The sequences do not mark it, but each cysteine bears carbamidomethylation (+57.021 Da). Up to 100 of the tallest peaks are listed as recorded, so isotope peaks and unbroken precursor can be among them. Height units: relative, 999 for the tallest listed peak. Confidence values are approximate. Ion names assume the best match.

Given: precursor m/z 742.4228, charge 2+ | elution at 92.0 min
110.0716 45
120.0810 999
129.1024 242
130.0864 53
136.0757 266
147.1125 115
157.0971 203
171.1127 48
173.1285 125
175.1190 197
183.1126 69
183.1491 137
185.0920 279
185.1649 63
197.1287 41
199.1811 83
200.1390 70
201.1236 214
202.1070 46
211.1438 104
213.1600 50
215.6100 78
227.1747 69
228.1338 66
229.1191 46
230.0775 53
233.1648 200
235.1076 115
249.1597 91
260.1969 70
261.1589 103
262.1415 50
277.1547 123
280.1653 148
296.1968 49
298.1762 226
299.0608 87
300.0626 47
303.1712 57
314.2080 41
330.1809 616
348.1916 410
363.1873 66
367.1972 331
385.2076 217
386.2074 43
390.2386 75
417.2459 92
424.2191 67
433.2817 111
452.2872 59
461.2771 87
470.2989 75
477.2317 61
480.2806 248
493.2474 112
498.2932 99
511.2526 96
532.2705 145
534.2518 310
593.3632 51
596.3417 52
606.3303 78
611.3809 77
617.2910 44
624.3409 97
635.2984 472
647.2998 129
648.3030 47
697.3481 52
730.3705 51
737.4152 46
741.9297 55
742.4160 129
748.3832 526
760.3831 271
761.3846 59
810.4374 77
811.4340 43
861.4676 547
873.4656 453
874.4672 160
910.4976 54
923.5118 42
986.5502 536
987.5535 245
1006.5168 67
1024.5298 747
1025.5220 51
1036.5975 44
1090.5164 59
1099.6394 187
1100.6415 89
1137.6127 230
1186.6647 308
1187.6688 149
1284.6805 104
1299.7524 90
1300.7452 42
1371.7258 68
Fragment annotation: 157.0971 = a2 | 175.1190 = y1 | 185.0920 = b2 | 280.1653 = b3-H2O | 296.1968 = LSI-H2O internal | 298.1762 = b3 | 314.2080 = LSI internal | 367.1972 = b4-H2O | 385.2076 = b4 | 386.2074 = b4 M+1 | 417.2459 = y3 | 470.2989 = a5 | 480.2806 = b5-H2O | 498.2932 = b5 | 532.2705 = y4 | 593.3632 = b6-H2O | 611.3809 = b6 | 647.2998 = y5 | 648.3030 = y5 M+1 | 760.3831 = y6 | 761.3846 = y6 M+1 | 873.4656 = y7 | 874.4672 = y7 M+1 | 986.5502 = y8 | 987.5535 = y8 M+1 | 1099.6394 = y9 | 1100.6415 = y9 M+1 | 1186.6647 = y10 | 1187.6688 = y10 M+1 | 1299.7524 = y11 | 1300.7452 = y11 M+1
Possible identities: {"SPLSIILIDDLER": "very strong"}
Elemental formula: C66H114N16O22; Intensity explained: 35%; Bond coverage: 10 of 12; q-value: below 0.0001; Protein match: Vesicle-fusing ATPase (Esi_0090_0056, D8LTY3); Residues: 598-610; Species: Ectocarpus siliculosus; Neutral mass: 1482.831 Da
Probable second peptide in the scan: LSFLYLLTGNTDK, charge 2, m/z 742.90; its peaks: 147.1125 = y1 | 201.1236 = b2 | 262.1415 = y2 | 348.1916 = b3 | 363.1873 = y3 | 461.2771 = b4 | 477.2317 = y4 | 534.2518 = y5 | 624.3409 = b5 | 635.2984 = y6 | 748.3832 = y7 | 861.4676 = y8 | 1024.5298 = y9 | 1137.6127 = y10 | 1284.6805 = y11

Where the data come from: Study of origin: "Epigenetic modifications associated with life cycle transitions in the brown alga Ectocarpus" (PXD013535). The sample is from Ectocarpus siliculosus. Experimental condition: strain: Ec32; material: histones from isolated nuclei; extract: acid-extracted histones, SDS-PAGE gel band, protease digest. The proteins had been digested by trypsin. Peptides were fragmented with HCD and the spectra were recorded on Q Exactive HF-X.